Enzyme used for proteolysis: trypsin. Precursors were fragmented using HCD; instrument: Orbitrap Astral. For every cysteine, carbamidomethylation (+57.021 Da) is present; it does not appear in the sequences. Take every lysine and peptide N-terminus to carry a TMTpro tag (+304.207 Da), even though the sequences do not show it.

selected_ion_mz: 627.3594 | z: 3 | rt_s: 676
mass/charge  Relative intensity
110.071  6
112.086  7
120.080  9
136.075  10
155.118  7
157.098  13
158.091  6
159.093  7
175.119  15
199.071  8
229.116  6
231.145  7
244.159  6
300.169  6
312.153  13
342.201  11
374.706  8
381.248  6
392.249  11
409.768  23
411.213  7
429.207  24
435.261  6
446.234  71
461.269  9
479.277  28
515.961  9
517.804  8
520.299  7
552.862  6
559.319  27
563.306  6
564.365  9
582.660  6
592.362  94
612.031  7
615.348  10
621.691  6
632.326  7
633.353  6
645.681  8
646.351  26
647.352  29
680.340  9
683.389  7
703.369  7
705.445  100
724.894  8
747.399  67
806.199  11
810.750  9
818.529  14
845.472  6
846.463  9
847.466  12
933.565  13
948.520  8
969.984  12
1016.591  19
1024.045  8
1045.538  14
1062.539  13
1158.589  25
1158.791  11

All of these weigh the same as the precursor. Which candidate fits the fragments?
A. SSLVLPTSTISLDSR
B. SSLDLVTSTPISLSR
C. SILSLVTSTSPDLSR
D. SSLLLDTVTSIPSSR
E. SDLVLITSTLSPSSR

D
Ion matches (b and y): 4 for A, 4 for B, 5 for C, 13 for D and 5 for E.

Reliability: near certain
Assigned peaks: 112.086 Imm-R-17, 158.091 y1-17, 175.119 y1, 229.116 internal LD, 342.201 internal LLD, 392.249 b1, 429.207 y4-17, 446.234 y4, 461.269 b2-18, 479.277 b2, 559.319 y5, 564.365 a3, 592.362 b3, 646.351 y6, 705.445 b4, 747.399 y7, 818.529 b5, 846.463 y8, 933.565 b6, 1016.591 b7-18, 1062.539 y10, 1158.589 y11-17